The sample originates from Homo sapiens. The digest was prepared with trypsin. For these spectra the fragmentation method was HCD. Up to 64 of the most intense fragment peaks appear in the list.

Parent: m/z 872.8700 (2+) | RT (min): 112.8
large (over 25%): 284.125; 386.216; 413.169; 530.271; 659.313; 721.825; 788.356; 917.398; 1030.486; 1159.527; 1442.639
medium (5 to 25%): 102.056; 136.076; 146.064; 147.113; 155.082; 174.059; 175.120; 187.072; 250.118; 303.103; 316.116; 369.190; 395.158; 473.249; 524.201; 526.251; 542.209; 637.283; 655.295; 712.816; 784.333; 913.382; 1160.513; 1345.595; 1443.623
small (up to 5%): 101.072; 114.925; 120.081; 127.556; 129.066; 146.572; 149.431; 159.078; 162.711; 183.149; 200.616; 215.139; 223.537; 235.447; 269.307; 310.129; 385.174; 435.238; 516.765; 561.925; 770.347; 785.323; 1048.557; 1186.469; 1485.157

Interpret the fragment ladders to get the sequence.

The uncharged mass of the precursor at m/z 872.8700 (2+) is 1743.725 Da.

y series, C-terminal end first, starting from the mass of water plus a proton (19.018):
y1 175.120: +156.102 = R
y(n) 386.216: +211.096 = possibly N + P
y(n) 473.249: +87.033 = S
y(n) 530.271: +57.022 = G
y(n) 659.313: +129.042 = E
y(n) 788.356: +129.043 = E
y(n) 917.398: +129.042 = E
y(n) 1030.486: +113.088 = L/I
y(n) 1159.527: +129.041 = E
y(n) 1345.595: +186.068 = possibly W, or A + D, or E + G
y(n) 1442.639: +97.044 = P
Intact peptide (MH+) less the final y ion: 302.09 = a gap of unknown composition

b series (read from the N-terminus; start 1.007, a proton):
b1 174.059: +173.052 = M with the terminal +42.01
b2 303.103: +129.044 = E

Combined: (+42.01)-MEP{186.068}ELEEEGS{211.096}R. These steps give only the mass of each gap. L is written for L/I.

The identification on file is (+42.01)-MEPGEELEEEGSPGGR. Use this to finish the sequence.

The gap of 186.068 is GE, calculated 186.064.
The gap of 211.096 is PGG, calculated 211.096.
Its calculated mass is 1743.726 Da, and the precursor gives 1743.725.

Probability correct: 99%
Assignments:
immonium E 102.06
a1 146.06
internal-PG 155.08
internal-GE-CO 159.08
b1 174.06
y1 175.12
internal-GE 187.07
internal-EPG 284.13
b2 303.10
internal-GEE 316.12
y4-NH3 369.19
y4 386.22
internal-EPGE 413.17
y5 473.25
internal-PGEEL 526.25
y6 530.27
internal-PGEELE 655.30
y7 659.31
y14-H2O++ 712.82
y14++ 721.83
y8-H2O 770.35
y8 788.36
y9 917.40
y10 1030.49
y11 1159.53
y13 1345.60
y14 1442.64